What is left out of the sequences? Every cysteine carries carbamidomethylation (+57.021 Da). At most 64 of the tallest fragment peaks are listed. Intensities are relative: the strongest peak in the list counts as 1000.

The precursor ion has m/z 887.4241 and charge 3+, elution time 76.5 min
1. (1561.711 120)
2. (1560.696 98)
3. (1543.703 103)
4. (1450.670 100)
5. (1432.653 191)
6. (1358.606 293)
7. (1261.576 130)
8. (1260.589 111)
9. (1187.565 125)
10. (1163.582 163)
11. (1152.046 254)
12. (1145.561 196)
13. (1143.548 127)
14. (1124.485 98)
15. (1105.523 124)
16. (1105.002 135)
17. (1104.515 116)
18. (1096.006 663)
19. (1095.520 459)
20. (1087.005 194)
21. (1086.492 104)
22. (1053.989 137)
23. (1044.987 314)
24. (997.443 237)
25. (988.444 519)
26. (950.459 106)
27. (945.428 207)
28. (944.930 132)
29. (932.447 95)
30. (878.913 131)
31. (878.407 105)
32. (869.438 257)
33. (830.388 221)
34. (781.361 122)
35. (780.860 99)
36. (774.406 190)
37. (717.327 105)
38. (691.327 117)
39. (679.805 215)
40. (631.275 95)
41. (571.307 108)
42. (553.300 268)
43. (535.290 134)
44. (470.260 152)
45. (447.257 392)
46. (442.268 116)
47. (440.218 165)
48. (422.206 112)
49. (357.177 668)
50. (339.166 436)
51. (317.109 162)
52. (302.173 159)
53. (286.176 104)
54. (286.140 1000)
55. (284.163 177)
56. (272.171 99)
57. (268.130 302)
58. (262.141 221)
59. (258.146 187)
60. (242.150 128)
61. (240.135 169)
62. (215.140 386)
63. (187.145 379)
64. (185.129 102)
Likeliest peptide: DGLALTLSNDVQ[Ammonia-loss]GDDGRPAYGDGKDK (speculative, 20%); else DGLALTLSN[Ammonia-loss]DVQGDDGRPAYGDGKDK (speculative, 15%)
The site of the modification is ambiguous.
Measured neutral mass: 2659.250 Da
Peak labels for the leading candidate: 185.129 (LA internal); 187.145 (LT-CO internal); 215.140 (LT internal); 242.150 (GLA internal); 258.146 (a3); 262.141 (y2); 268.130 (b3-H2O); 284.163 (TLS-H2O internal); 286.140 (b3); 286.176 (ALT internal); 302.173 (TLS internal); 317.109 (SND internal); 339.166 (b4-H2O); 357.177 (b4); 442.268 (a5); 447.257 (y4); 470.260 (b5); 553.300 (b6-H2O); 571.307 (b6); 717.327 (y14-NH3^2); 781.361 (y15^2); 932.447 (y9-H2O); 945.428 (y18^2); 950.459 (y9); 1087.005 (y21-H2O^2); 1096.006 (y21^2); 1143.548 (y22-H2O^2); 1145.561 (y11-H2O); 1163.582 (y11); 1260.589 (y12-H2O); 1261.576 (y12-NH3); 1432.653 (y14-H2O); 1450.670 (y14); 1543.703 (y15-H2O); 1561.711 (y15)

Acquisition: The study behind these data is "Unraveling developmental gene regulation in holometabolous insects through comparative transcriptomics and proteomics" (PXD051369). The sample was sourced from Bombyx mori. Sample details: material: whole animal; time: egg, freshly laid (white); stage: egg. Enzymatic digestion was performed using trypsin. Instrument: Orbitrap Exploris 480, HCD.